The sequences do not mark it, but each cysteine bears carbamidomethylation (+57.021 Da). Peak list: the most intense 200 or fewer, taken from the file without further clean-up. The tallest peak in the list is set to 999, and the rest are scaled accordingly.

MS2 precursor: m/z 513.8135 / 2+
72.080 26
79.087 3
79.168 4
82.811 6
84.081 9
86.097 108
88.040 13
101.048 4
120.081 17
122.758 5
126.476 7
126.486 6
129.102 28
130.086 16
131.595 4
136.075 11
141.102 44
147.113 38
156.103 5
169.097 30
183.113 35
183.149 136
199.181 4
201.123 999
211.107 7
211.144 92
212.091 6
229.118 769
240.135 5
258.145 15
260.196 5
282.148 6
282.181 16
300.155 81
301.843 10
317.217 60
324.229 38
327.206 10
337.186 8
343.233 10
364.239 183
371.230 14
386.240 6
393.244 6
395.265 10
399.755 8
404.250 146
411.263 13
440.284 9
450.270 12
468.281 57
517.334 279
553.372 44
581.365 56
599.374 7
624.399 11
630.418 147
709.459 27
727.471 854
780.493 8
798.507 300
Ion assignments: 84.081 is imm(K-NH3), 86.097 is imm(L/I), 88.040 is a1, 129.102 is y1-H2O, 130.086 is y1-NH3, 141.102 is int. AP-CO, 147.113 is y1, 169.097 is int. AP, 183.149 is int. PI-CO, 201.123 is a2, 211.107 is b2-H2O, 211.144 is int. PI, 229.118 is b2, 240.135 is int. LSG-H2O, 258.145 is int. LSG, 260.196 is y2, 282.148 is b3-H2O, 282.181 is int. LAP, 300.155 is b3, 317.217 is y3, 324.229 is int. PIL, 364.239 is y7(2+), 371.230 is int. ILSG, 386.240 is y4-H2O, 395.265 is int. LAPI, 399.755 is y8(2+), 404.250 is y4, 411.263 is int. PILS, 468.281 is int. PILSG, 517.334 is y5, 581.365 is int. PILSGL, 630.418 is y6, 709.459 is y7-H2O, 727.471 is y7, 780.493 is y8-H2O, 798.507 is y8
Sequence: DLAPILSGLK
How sure: 0.99
Close rivals: none close
Elemental formula: C47H83N11O14
Error: +0.3 ppm
Intensity explained: 94%
Bond coverage: 8 of 9
Source protein: Choline-sulfatase (SMACR_01636, A0A8S9A1D4)

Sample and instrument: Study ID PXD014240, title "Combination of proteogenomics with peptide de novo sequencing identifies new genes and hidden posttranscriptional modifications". The sample derives from Sordaria macrospora. The sample: strain: R19027 (wild type); genotype: wild type; genome: PRJNA391581; material: mycelium; time: 7 days; medium: BMM liquid medium; method: trypsin digestion, pH 8. Proteolysis was carried out with trypsin.